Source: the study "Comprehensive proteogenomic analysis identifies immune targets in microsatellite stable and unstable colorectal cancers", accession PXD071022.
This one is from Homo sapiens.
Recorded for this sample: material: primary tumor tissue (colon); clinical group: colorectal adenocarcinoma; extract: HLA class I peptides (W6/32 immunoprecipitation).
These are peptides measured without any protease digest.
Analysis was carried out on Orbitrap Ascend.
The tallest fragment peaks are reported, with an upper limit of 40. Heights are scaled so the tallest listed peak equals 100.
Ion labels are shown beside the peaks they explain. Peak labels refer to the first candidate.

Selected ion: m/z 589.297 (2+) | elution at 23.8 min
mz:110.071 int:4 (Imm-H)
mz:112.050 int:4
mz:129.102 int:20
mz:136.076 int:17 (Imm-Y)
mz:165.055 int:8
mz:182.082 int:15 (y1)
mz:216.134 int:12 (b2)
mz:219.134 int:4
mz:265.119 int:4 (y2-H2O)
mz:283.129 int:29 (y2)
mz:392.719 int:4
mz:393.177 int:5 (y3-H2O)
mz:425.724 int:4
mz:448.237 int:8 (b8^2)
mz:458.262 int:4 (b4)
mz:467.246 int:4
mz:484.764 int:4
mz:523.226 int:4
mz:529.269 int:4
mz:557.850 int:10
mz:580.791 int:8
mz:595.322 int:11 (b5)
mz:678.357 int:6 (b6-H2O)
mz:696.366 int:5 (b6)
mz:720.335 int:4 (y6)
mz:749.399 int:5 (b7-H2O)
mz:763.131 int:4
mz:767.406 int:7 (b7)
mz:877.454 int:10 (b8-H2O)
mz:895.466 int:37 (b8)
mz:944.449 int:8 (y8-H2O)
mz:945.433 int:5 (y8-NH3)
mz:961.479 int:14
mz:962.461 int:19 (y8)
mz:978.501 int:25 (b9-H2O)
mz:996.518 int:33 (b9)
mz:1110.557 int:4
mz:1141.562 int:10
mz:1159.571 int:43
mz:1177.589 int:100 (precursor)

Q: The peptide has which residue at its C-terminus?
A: Tyrosine, i.e. Y.

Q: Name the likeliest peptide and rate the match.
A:
1. SKLEHTAQTY [99%]

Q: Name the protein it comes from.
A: E3 ubiquitin-protein ligase UBR5 (UBR5, O95071), residues 456 to 465.

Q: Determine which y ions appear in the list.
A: y1, y2, y6 and y8.